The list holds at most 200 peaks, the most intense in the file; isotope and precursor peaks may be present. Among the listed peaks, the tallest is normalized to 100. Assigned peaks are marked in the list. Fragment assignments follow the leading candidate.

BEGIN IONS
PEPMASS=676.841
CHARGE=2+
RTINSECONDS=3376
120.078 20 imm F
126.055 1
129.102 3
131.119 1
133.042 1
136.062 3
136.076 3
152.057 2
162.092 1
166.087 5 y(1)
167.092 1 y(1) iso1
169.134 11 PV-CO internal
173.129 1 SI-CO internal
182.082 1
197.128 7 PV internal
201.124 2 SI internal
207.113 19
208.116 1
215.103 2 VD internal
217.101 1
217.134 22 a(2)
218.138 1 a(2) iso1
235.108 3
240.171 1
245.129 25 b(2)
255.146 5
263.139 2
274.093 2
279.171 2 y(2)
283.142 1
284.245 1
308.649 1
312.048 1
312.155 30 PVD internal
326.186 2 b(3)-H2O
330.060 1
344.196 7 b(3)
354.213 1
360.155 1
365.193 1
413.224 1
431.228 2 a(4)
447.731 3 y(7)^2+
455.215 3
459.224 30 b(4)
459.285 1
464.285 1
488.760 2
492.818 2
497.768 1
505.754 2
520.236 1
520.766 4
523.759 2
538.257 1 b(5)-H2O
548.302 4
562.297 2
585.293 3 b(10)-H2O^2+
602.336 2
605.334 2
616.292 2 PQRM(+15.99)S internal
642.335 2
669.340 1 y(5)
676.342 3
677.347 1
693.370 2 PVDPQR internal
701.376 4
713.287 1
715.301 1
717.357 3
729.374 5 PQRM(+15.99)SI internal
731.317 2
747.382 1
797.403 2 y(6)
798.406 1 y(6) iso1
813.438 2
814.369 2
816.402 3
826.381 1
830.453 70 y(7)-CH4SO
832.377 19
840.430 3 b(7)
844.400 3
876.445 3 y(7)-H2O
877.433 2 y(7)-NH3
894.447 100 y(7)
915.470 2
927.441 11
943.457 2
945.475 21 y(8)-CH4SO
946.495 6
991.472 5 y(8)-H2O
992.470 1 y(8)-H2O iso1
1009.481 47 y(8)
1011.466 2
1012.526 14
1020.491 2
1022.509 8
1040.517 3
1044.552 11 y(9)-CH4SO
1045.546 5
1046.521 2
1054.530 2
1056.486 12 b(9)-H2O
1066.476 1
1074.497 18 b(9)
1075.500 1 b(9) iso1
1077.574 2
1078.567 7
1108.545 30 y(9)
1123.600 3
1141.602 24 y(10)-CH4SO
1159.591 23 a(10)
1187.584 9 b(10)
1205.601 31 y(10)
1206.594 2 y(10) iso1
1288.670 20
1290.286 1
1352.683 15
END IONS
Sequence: FPVDPQRM(+15.99)SIF [firm, 99%]
Elemental formula: C62H93N15O17S; Share of listed intensity explained: 71%; Stretches of unproven order: M8-S9

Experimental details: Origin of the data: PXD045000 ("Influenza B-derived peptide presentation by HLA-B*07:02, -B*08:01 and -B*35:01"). Material from Homo sapiens was analysed. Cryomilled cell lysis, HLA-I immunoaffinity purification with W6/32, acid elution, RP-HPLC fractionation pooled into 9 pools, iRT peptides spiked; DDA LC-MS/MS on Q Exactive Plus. Recorded for this sample: strain: C1R.B*35:01; material: B-lymphoblastoid cells; genotype: transfected with HLA-B*35:01; treatment: uninfected; extract: HLA class I peptides immunopurified with W6/32 antibody; fraction: pool 3. Was there a digestion step? No, the peptides were measured without protease treatment.